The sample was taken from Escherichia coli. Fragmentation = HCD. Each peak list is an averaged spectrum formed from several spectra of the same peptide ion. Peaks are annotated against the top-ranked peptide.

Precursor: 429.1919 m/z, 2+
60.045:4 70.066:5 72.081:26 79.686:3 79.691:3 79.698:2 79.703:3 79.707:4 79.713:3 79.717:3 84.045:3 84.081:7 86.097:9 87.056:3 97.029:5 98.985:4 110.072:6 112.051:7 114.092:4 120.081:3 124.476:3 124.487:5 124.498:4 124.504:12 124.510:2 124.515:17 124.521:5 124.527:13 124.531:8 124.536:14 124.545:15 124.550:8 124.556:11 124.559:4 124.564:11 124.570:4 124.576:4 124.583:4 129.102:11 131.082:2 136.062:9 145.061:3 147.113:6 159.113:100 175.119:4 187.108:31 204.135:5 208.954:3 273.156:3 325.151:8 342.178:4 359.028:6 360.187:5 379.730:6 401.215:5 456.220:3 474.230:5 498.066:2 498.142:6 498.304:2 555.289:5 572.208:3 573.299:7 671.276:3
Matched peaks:
147.113,y(1) +K
204.135,y(2) +G
572.208,y(5) +NSS(+79.97)
671.276,y(6) +V
187.108,b(2) +SV
129.102,y(1)-H2O
273.156,y(3)-H3PO4
360.187,y(4)-H3PO4
474.230,y(5)-H3PO4
573.299,y(6)-H3PO4
60.045,a(1)
159.113,a(2)
72.081,immonium V
84.081,immonium K-NH3
87.056,immonium N
Interpretation: SVVNSS(+79.97)GK
Chance of being right: 65%
Competing matches: SVVNS(+79.97)SGK [35%]
From protein: DNA-directed RNA polymerase subunit beta' (rpoC, P0A8T7) | Residues: 965-972 | Taxon: Escherichia coli